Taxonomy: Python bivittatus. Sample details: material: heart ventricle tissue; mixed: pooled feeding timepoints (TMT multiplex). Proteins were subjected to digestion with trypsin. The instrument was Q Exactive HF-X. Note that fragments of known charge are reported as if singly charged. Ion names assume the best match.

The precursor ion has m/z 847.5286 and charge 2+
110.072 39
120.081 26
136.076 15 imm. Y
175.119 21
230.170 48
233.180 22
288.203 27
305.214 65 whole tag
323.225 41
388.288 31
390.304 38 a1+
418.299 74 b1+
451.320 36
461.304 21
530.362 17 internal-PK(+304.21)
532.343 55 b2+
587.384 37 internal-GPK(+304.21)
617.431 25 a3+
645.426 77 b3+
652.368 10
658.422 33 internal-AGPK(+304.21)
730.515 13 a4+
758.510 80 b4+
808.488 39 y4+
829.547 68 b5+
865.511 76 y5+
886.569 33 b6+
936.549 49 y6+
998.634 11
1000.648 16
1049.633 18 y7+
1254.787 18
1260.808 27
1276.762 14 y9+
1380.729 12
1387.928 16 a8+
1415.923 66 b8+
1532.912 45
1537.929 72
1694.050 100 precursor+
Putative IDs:
1. (+304.21)-INLLAGPK(+304.21)PY, 99%
PTMs: a TMTpro tag on the N-terminus and a TMTpro tag on K8
Calculated monoisotopic mass: 1693.0424 Da
Share of listed intensity explained: 66%
Bond coverage: 7 of 9
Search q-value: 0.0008
From protein: 182 kDa tankyrase-1-binding protein isoform X1 (TNKS1BP1, A0A9F3QSL6)
Organism: Python bivittatus
Order not shown by the fragments: P7-K8, P9-Y10